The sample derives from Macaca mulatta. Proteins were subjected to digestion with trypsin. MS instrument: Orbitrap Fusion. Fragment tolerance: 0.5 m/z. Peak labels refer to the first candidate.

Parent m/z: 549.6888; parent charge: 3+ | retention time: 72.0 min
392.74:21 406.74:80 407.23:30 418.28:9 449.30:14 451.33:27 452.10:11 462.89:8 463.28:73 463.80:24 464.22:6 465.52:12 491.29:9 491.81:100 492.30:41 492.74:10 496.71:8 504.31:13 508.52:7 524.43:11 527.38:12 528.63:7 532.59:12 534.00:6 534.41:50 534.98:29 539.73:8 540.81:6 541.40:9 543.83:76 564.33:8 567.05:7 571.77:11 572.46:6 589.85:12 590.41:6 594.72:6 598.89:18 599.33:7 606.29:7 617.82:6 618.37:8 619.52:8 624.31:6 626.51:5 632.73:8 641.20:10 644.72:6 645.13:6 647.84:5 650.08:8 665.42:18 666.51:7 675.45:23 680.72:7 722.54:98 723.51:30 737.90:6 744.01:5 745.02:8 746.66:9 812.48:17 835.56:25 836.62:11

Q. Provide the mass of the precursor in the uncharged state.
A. A neutral mass of 1646.045 Da follows from (m/z − 1.00728) × 3.

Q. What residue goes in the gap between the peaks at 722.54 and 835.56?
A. Observed difference: 113.02. Matching residue: leucine or isoleucine (L/I). Residue mass: 113.08.

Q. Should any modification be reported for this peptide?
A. Yes (a TMTpro tag on the N-terminus and a TMTpro tag on K10).

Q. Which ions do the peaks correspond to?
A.
m/z 406.74: b5^2
m/z 418.28: y5^2
m/z 451.33: y1
m/z 463.28: b6^2
m/z 491.81: b7^2
m/z 534.41: y2-18
m/z 543.83: p-18^3
m/z 598.89: b9^2
m/z 618.37: b3
m/z 665.42: y3
m/z 666.51: y3 13C
m/z 675.45: b4
m/z 722.54: y4
m/z 723.51: y4 13C
m/z 812.48: b5
m/z 835.56: y5
m/z 836.62: y5 13C

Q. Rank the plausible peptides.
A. [+304.2071]-TVLGHLGITK[+304.2071], probability 99%

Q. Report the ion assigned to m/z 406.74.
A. The ion observed at m/z 406.74 is b5^2. It represents the first 5 residues (TVLGH), charge 2+.

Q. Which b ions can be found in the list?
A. b3, b4, b5, b6, b7 and b9.

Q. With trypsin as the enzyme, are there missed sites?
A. The peptide contains none.